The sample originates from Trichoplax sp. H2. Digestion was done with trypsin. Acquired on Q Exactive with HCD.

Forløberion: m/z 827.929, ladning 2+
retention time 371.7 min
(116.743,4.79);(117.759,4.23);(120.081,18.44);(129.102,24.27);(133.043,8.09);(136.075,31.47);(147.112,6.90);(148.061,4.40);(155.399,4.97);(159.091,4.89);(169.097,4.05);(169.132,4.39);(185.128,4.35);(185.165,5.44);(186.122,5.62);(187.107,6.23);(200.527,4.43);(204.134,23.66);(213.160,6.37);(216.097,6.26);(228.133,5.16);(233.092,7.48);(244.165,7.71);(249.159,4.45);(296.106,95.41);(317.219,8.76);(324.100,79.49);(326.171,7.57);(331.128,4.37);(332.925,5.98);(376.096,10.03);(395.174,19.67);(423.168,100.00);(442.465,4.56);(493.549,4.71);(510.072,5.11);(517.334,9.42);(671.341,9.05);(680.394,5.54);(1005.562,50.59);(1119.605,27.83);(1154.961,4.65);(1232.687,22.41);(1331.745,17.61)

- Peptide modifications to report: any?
  Yes: carbamidomethylation on C1.

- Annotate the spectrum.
    129.102 y1-H2O
  133.043 a1
  136.075 imm(Y)
  147.112 y1
  185.165 internal VL-CO
  186.122 y2-H2O
  187.107 y2-NH3
  204.134 y2
  213.160 internal VL
  228.133 internal LN
  296.106 a2
  317.219 y3
  324.100 b2
  326.171 internal PDL
  395.174 a3
  423.168 b3
  517.334 y5
  680.394 y6
  1005.562 y9
  1119.605 y10
  1232.687 y11
  1331.745 y12

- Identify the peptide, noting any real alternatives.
  C(+57.02)YVLNPDLYSIIGK (99%)

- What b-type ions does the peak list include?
  b2 and b3.